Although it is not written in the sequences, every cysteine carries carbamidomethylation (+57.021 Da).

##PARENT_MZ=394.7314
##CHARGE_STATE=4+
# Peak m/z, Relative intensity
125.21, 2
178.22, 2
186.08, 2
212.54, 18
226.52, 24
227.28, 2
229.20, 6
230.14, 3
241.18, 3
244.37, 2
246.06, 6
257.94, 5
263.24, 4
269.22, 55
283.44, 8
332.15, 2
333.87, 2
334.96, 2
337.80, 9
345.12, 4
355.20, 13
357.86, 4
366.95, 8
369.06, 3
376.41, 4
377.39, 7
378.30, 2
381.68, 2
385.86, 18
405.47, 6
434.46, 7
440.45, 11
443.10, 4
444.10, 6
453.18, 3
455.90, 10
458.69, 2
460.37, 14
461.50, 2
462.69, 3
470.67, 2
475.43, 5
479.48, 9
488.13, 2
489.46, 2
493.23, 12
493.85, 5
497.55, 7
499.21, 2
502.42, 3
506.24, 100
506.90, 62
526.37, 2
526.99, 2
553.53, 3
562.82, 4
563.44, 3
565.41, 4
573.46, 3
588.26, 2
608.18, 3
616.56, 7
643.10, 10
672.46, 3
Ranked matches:
#1 TRPPITTHVLDVAR (99%)
Calculated monoisotopic mass: 1574.8893 Da
Precursor mass error: +4.6 ppm
Intensity explained: 38%
Backbone bonds with an ion: 10 of 13
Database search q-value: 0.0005
Order not fixed by the main ion series: T1-R2, T7-H8, A13-R14
Peak assignments: 226.52 b4++, 246.06 y2, 345.12 y3, 355.20 b3, 440.45 y12+++, 455.90 y8++, 460.37 y4, 461.50 y4 M+1, 493.23 b9-H2O++, 506.24 y9++, 565.41 b5, 573.46 y5, 672.46 y6

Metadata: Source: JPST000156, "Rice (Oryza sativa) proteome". Material from Oryza sativa was analysed. Peptides were generated by digestion with trypsin. Instrument for these spectra: LTQ Orbitrap. The fragment scans are low resolution (about ±0.5 m/z).